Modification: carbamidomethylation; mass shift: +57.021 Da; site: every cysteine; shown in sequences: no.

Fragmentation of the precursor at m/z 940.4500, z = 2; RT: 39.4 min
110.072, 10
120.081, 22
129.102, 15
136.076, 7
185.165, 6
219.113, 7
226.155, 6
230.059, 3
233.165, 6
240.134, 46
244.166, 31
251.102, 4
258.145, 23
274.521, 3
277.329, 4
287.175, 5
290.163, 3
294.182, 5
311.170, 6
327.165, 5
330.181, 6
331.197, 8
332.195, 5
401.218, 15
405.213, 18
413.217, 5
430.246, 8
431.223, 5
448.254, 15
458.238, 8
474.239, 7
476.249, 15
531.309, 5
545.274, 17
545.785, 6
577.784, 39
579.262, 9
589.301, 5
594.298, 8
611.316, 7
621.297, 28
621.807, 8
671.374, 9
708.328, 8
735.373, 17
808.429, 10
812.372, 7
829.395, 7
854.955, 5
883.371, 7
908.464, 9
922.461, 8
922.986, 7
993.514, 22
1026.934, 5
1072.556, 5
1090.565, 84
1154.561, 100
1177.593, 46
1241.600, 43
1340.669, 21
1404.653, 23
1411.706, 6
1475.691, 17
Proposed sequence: GSLFAYSPGGAHGM[Oxidation]LSSPK
Confidence in the match: almost certain, 99%
Calculated mass: 1878.8934 Da | Mass error: -4.2 ppm | Matched intensity: 76% | Bond coverage: 9 of 18 | Observed mass: 1878.885 Da | Order not fixed by the main ion series: G1-L3, P8-H12, G13-M14, L15-S16, P18-K19
Explained peaks: 110.072 imm(H); 120.081 imm(F); 129.102 y1-H2O; 136.076 imm(Y); 219.113 FA internal; 226.155 y2-H2O; 240.134 b3-H2O; 244.166 y2; 251.102 YS internal; 258.145 b3; 331.197 y3; 332.195 LFA internal; 405.213 b4; 448.254 a5; 458.238 b5-H2O; 476.249 b5; 531.309 y5; 545.785 y12-CH4SO 2+; 577.784 y12 2+; 589.301 y13-CH4SO 2+; 621.297 y13 2+; 671.374 y7-CH4SO; 708.328 b7-H2O; 735.373 y7; 808.429 y8-CH4SO; 993.514 y11-CH4SO; 1090.565 y12-CH4SO; 1154.561 y12; 1177.593 y13-CH4SO; 1241.600 y13; 1404.653 y14; 1475.691 y15

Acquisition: Origin (species): Homo sapiens. Fragmentation method: HCD.